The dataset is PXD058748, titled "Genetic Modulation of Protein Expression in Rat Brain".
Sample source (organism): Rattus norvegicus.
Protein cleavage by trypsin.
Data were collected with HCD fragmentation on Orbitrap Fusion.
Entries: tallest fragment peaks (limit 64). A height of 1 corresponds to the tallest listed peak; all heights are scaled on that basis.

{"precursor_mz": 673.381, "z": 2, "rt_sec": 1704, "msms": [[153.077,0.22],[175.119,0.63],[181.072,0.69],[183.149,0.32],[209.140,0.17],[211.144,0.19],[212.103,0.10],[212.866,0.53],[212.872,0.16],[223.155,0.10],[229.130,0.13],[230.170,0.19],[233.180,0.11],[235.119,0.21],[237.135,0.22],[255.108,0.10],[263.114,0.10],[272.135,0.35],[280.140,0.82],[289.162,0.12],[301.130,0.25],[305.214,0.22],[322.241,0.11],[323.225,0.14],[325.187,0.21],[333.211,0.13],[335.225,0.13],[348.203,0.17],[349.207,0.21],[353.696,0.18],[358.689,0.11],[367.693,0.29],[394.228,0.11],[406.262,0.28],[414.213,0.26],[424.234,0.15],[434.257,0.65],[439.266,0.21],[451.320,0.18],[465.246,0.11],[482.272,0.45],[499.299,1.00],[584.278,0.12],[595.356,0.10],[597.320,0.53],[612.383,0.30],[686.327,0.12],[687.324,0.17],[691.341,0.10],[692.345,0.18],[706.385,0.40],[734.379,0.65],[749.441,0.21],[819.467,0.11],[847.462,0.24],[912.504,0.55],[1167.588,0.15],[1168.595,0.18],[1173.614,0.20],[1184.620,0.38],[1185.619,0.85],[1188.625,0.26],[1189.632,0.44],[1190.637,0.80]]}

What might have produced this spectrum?
[+304.2071]-EYHLPINR [near certain, 98%]

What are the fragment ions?
175.119 y1, 272.135 y2-17, 289.162 y2, 305.214 cleaved tag, 325.187 internal-PIN, 348.203 internal-HLP, 406.262 a1, 414.213 internal-YHL, 424.234 b4^2, 434.257 b1, 482.272 y4-17, 499.299 y4, 595.356 y5-17, 597.320 b2, 612.383 y5, 706.385 a3, 734.379 b3, 749.441 y6, 819.467 a4, 847.462 b4, 912.504 y7

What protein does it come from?
Galactose mutarotase (Galm, Q66HG4), residues 94 to 101.

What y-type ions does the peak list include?
y1, y2, y4, y5, y6 and y7.

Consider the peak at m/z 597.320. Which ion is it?
m/z 597.320 is b2: the first 2 residues (EY), charge 1+.

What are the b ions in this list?
b1, b2, b3 and b4.